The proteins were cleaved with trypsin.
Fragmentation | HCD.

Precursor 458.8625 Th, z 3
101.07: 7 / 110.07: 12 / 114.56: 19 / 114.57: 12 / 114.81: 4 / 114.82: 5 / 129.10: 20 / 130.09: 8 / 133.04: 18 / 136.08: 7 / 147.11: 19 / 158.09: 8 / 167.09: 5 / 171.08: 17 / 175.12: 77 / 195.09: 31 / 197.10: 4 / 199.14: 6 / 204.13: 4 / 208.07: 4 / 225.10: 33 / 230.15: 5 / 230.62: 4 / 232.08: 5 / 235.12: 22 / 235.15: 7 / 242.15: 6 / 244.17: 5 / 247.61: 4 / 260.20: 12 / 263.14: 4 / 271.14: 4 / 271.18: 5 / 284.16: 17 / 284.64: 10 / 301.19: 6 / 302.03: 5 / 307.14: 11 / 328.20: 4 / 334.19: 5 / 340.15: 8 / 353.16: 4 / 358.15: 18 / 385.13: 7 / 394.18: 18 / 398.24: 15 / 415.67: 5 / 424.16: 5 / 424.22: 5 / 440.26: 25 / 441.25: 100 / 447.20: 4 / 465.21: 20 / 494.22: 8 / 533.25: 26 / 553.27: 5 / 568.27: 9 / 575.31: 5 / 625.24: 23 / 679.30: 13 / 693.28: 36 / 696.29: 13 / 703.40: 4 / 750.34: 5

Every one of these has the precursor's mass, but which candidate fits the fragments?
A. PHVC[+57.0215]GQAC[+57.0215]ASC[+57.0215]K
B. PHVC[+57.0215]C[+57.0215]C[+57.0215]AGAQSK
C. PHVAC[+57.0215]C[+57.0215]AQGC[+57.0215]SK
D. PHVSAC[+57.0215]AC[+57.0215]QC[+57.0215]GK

A. Matched ions (b and y): 13 for A, 5 for B, 4 for C and 4 for D.

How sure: 99%
Identified fragments: 147.11 (y1); 307.14 (y2); 394.18 (y3); 465.21 (y4); 625.24 (y5); 696.29 (y6); 235.12 (b2); 334.19 (b3); 494.22 (b4); 247.61 (b4++); 679.30 (b6); 340.15 (b6++); 750.34 (b7); 129.10 (y1-H2O); 130.09 (y1-NH3); 447.20 (y4-H2O); 101.07 (immonium Q); 110.07 (immonium H); 133.04 (immonium C(cam))